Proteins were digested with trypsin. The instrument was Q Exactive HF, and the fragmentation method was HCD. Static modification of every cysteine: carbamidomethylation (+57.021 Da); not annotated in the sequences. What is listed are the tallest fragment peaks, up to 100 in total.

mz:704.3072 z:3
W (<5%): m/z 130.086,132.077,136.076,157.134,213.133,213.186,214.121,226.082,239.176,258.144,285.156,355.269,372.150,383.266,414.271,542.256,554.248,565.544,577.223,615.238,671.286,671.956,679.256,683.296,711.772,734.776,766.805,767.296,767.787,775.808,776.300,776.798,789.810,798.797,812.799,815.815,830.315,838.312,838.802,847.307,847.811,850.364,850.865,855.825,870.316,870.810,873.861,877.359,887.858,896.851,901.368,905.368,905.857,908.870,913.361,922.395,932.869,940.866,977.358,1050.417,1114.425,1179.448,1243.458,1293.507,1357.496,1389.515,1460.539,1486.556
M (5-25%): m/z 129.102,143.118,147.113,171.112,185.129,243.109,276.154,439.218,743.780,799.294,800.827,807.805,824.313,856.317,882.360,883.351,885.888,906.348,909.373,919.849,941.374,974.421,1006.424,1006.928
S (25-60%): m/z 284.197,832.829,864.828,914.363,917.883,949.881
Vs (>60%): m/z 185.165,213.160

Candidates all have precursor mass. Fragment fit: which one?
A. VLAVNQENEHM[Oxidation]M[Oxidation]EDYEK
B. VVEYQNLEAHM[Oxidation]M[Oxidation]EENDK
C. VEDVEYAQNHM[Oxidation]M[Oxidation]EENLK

VLAVNQENEHM[Oxidation]M[Oxidation]EDYEK, labeled A.

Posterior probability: 99%
Ions assigned:
m/z 129.102: y1-H2O
m/z 130.086: y1-NH3
m/z 136.076: imm Y
m/z 143.118: int(AV-CO)
m/z 147.113: y1
m/z 157.134: int(LA-CO)
m/z 171.112: int(AV)
m/z 185.129: int(LA)
m/z 185.165: a2
m/z 213.160: b2
m/z 214.121: int(VN)
m/z 243.109: int(NQ)
m/z 258.144: y2-H2O
m/z 276.154: y2
m/z 284.197: b3
m/z 285.156: int(AVN)
m/z 355.269: a4
m/z 372.150: int(NQE)
m/z 383.266: b4
m/z 439.218: y3
m/z 554.248: y4
m/z 671.286: y16³⁺
m/z 679.256: y10²⁺
m/z 683.296: y5
m/z 734.776: y11-H2O²⁺
m/z 743.780: y11²⁺
m/z 775.808: y12-CH4SO²⁺
m/z 798.797: y12-H2O²⁺
m/z 799.294: y12-NH3²⁺
m/z 807.805: y12²⁺
m/z 830.315: y6
m/z 832.829: y13-CH4SO²⁺
m/z 855.825: y13-H2O²⁺
m/z 856.317: y13-NH3²⁺
m/z 864.828: y13²⁺
m/z 882.360: y14-CH4SO²⁺
m/z 905.857: y14-NH3²⁺
m/z 909.373: b15-H2O²⁺
m/z 913.361: y7-CH4SO
m/z 914.363: y14²⁺
m/z 917.883: y15-CH4SO²⁺
m/z 940.866: y15-H2O²⁺
m/z 941.374: y15-NH3²⁺
m/z 949.881: y15²⁺
m/z 974.421: y16-CH4SO²⁺
m/z 977.358: y7
m/z 1006.424: y16²⁺
m/z 1006.928: y16²⁺ M+1
m/z 1050.417: y8-CH4SO
m/z 1114.425: y8
m/z 1243.458: y9
m/z 1293.507: y10-CH4SO
m/z 1357.496: y10
m/z 1486.556: y11